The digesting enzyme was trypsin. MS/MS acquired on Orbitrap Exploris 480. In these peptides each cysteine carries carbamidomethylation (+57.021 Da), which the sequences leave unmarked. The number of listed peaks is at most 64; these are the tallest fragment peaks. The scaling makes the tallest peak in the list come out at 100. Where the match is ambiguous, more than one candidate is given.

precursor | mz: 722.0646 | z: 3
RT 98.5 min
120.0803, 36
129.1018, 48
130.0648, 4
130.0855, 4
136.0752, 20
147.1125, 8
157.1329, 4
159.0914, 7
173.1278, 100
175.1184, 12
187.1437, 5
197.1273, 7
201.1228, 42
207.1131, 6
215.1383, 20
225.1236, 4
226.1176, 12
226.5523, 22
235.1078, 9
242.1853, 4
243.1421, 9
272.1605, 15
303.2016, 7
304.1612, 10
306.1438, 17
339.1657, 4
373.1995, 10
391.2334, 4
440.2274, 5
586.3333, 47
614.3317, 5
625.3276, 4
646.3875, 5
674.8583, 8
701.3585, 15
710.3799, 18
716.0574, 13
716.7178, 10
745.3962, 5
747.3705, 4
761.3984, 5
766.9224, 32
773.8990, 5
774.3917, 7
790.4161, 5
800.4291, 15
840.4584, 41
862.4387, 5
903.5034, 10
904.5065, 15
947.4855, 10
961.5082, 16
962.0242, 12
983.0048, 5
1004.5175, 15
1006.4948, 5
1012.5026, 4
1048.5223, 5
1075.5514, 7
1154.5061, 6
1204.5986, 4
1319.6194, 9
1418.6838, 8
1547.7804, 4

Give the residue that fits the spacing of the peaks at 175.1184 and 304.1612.
Peak-to-peak difference 129.0428; matches glutamate (E), residue mass 129.0426.

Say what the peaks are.
- y1+, 175.1184
- y2+, 304.1612
- y6+, 745.3962
- y6++, 373.1995
- y10++, 625.3276
- y11++, 674.8583
- y12++, 710.3799
- y13++, 766.9224
- y14++, 840.4584
- y15++, 904.5065
- b4++, 243.1421
- b2-H2O+, 225.1236
- b3-H2O+, 339.1657
- b5-H2O+, 614.3317
- a2+, 215.1383
- p-H2O+++, 716.0574
- imm(F), 120.0803
- imm(Y), 136.0752

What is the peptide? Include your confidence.
ELNKFLAVLLYDVGREER [near certain]
Probable second peptide in the scan: SIAYAIKVDEAGFVDPWGVK [z=3] - y1+ 147.1125, b2+ 201.1228, b3+ 272.1605, y3+ 303.2016, y5+ 586.3333, y6+ 701.3585, y7+ 800.4291, y9+ 1004.5175, y10+ 1075.5514, y11+ 1204.5986, y12+ 1319.6194, y13+ 1418.6838